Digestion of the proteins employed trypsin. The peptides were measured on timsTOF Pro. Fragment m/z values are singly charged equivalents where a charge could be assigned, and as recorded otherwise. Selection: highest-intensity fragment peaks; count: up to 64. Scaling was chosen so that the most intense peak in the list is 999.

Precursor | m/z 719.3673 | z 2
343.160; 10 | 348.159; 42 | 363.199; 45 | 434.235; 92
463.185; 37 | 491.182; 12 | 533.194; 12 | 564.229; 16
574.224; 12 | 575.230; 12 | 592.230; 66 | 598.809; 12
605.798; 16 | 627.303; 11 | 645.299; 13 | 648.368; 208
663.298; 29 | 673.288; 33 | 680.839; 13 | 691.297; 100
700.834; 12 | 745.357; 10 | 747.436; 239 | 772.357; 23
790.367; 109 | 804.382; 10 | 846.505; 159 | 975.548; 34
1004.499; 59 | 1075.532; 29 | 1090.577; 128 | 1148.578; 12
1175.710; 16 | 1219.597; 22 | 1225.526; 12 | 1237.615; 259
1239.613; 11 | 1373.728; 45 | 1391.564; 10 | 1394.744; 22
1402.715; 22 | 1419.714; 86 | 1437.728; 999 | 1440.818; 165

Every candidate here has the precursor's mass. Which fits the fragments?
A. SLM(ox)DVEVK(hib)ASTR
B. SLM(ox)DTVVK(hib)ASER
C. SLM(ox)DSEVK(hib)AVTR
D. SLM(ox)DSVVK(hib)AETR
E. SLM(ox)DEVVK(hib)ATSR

Option E. Matched b and y ions stand at 13 for A, 7 for B, 5 for C, 5 for D and 15 for E.

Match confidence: 0.90
Explained peaks: 348.159: b3, 363.199: y3, 434.235: y4, 463.185: b4, 491.182: internal M(ox)DEV, 592.230: b5, 627.303: b6-CH4SO, 648.368: y5, 663.298: a6, 673.288: b6-H2O, 691.297: b6, 747.436: y6, 772.357: b7-H2O, 790.367: b7, 846.505: y7, 975.548: y8, 1004.499: b8, 1075.532: b9, 1090.577: y9, 1219.597: y10-H2O, 1237.615: y10, 1437.728: parent